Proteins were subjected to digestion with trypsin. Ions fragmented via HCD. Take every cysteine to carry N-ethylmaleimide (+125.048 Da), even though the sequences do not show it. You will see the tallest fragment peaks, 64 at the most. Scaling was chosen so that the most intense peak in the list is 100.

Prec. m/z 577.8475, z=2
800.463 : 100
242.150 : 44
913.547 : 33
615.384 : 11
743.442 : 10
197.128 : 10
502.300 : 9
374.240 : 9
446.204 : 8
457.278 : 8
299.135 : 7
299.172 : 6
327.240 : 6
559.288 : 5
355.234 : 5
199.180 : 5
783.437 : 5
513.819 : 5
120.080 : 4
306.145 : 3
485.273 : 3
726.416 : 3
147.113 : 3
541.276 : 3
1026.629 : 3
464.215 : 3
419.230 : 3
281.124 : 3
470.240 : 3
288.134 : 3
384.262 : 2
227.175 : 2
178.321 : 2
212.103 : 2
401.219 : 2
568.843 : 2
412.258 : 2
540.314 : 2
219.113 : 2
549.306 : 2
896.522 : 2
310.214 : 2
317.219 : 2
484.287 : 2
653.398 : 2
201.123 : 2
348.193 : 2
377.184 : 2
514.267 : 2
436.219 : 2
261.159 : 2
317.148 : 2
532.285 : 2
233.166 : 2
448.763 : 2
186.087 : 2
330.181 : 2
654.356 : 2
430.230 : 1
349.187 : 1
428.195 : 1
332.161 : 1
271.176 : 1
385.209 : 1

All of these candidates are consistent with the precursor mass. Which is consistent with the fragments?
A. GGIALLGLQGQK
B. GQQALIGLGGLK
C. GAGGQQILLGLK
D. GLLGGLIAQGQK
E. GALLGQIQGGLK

GALLGQIQGGLK (E). How many b and y ions match? 4 for A, 4 for B, 5 for C, 1 for D and 16 for E.

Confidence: 0.99
Annotation:
  800.463 y8
  242.150 b3
  913.547 y9
  615.384 y6
  743.442 y7
  502.300 y5
  374.240 y4
  457.278 y9++
  299.172 internal LGQ
  327.240 a4
  355.234 b4
  199.180 internal LL-CO
  783.437 y8-NH3
  513.819 y10++
  485.273 y5-NH3
  726.416 y7-NH3
  147.113 y1
  1026.629 y10
  384.262 a5
  227.175 internal LL
  568.843 parent-H2O++
  412.258 b5
  540.314 b6
  896.522 y9-NH3
  317.219 y3
  653.398 b7
  448.763 y9-NH3++
  186.087 internal GQ